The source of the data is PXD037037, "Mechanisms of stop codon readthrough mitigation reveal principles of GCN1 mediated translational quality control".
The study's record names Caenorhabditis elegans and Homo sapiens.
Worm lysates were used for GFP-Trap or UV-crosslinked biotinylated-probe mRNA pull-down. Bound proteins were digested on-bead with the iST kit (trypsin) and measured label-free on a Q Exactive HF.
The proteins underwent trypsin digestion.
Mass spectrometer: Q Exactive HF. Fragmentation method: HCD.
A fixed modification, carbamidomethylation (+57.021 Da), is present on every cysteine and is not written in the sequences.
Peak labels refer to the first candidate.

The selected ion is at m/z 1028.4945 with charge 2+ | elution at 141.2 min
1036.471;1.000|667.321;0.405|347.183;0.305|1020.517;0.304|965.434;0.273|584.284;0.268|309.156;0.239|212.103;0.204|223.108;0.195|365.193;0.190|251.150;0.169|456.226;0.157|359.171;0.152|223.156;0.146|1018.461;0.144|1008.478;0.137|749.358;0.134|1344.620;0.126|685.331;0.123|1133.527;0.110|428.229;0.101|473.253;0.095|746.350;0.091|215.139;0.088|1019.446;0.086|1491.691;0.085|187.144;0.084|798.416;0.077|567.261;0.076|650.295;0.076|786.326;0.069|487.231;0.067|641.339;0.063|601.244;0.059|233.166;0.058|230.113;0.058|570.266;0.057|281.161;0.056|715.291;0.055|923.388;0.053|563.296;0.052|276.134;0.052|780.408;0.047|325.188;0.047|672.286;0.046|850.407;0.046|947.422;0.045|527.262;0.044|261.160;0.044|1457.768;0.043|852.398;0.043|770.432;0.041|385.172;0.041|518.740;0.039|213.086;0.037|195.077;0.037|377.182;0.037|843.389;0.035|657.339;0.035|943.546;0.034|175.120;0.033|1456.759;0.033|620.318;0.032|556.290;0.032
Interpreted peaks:
223.108  y2+
1020.517  y9+
251.150  b2+
365.193  b3+
563.296  b5+
620.318  b6+
749.358  b7+
850.407  b8+
965.434  b9+
1036.471  b10+
518.740  b10++
1133.527  b11+
567.261  b11++
1344.620  b13+
1491.691  b14+
746.350  b14++
347.183  b3-H2O+
947.422  b9-H2O+
1018.461  b10-H2O+
1019.446  b10-NH3+
852.398  b16-NH3++
223.156  a2+
1008.478  a10+
187.144  internal TL-CO
212.103  internal NP
215.139  internal TL
230.113  internal QT
233.166  internal LF-CO
261.160  internal LF
276.134  internal FQ
309.156  internal PPN
325.188  internal INP
359.171  internal PNF
377.182  internal FQT
385.172  internal PTGE
456.226  internal PPNF
487.231  internal PNFQ
584.284  internal PPNFQ
601.244  internal PTGETD
685.331  internal PPNFQT
Likeliest peptide: HINPTGETDAPPNFQTLFG
Probability: 99%
Mods: none
Theoretical neutral mass: 2054.9698 Da
Mass error: +2.3 ppm
Explained intensity: 78%
Bond coverage: 12 of 18
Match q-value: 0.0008
Protein: Nematode cuticle collagen N-terminal domain-containing protein (col-140, Q19813)
Location: 59-77
Taxon: Caenorhabditis elegans
Precursor neutral mass: 2054.974 Da
Cleavage: one end was not made by the enzyme
Order taken from the database: H1-I2, P4-T5, P12-N13, Q15-L17, F18-G19